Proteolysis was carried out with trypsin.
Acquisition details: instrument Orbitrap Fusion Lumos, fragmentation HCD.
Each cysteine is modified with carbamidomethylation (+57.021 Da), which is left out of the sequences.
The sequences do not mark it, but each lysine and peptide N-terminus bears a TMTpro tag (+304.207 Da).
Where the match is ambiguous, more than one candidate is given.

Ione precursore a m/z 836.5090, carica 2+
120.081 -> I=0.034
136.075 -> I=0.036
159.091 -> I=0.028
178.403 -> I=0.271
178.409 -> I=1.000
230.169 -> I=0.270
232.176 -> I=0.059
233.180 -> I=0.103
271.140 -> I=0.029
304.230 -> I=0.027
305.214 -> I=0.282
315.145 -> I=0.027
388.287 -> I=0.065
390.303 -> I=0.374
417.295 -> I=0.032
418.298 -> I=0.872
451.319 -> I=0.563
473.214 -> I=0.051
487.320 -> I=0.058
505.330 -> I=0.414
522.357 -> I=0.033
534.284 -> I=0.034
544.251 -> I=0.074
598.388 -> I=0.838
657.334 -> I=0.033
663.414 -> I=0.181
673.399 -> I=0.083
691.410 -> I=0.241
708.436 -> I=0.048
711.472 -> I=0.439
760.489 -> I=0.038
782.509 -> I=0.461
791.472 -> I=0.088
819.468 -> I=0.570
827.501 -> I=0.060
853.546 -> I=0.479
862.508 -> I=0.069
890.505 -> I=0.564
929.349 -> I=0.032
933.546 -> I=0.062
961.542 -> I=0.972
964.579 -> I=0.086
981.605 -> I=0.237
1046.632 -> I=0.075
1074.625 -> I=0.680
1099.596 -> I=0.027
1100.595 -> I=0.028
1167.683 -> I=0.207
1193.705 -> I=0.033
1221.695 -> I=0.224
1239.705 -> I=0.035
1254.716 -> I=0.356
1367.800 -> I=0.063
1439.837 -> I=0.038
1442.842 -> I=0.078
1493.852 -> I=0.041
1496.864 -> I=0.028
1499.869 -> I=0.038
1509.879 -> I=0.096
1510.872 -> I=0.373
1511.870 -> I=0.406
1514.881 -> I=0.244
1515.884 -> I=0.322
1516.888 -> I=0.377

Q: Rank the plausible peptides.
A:
1) ISWQAAIFK - 0.99

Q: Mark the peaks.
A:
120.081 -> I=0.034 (Imm-F)
136.075 -> I=0.036 (?)
159.091 -> I=0.028 (Imm-W)
178.403 -> I=0.271 (?)
178.409 -> I=1.000 (?)
230.169 -> I=0.270 (?)
232.176 -> I=0.059 (?)
233.180 -> I=0.103 (?)
271.140 -> I=0.029 (int. QAA)
304.230 -> I=0.027 (?)
305.214 -> I=0.282 (intact tag)
315.145 -> I=0.027 (int. WQ)
388.287 -> I=0.065 (?)
390.303 -> I=0.374 (a1)
417.295 -> I=0.032 (?)
418.298 -> I=0.872 (b1)
451.319 -> I=0.563 (y1)
473.214 -> I=0.051 (int. SWQA)
487.320 -> I=0.058 (b2-H2O)
505.330 -> I=0.414 (b2)
522.357 -> I=0.033 (?)
534.284 -> I=0.034 (?)
544.251 -> I=0.074 (?)
598.388 -> I=0.838 (y2)
657.334 -> I=0.033 (?)
663.414 -> I=0.181 (a3)
673.399 -> I=0.083 (b3-H2O)
691.410 -> I=0.241 (b3)
708.436 -> I=0.048 (?)
711.472 -> I=0.439 (y3)
760.489 -> I=0.038 (?)
782.509 -> I=0.461 (y4)
791.472 -> I=0.088 (a4)
819.468 -> I=0.570 (b4)
827.501 -> I=0.060 (prec-H2O++)
853.546 -> I=0.479 (y5)
862.508 -> I=0.069 (a5)
890.505 -> I=0.564 (b5)
929.349 -> I=0.032 (?)
933.546 -> I=0.062 (a6)
961.542 -> I=0.972 (b6)
964.579 -> I=0.086 (y6-NH3)
981.605 -> I=0.237 (y6)
1046.632 -> I=0.075 (a7)
1074.625 -> I=0.680 (b7)
1099.596 -> I=0.027 (?)
1100.595 -> I=0.028 (?)
1167.683 -> I=0.207 (y7)
1193.705 -> I=0.033 (a8)
1221.695 -> I=0.224 (b8)
1239.705 -> I=0.035 (?)
1254.716 -> I=0.356 (y8)
1367.800 -> I=0.063 (?)
1439.837 -> I=0.038 (?)
1442.842 -> I=0.078 (?)
1493.852 -> I=0.041 (?)
1496.864 -> I=0.028 (?)
1499.869 -> I=0.038 (?)
1509.879 -> I=0.096 (?)
1510.872 -> I=0.373 (?)
1511.870 -> I=0.406 (?)
1514.881 -> I=0.244 (?)
1515.884 -> I=0.322 (?)
1516.888 -> I=0.377 (?)

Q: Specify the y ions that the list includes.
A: y1, y2, y3, y4, y5, y6, y7 and y8.

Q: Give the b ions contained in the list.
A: b1, b2, b3, b4, b5, b6, b7 and b8.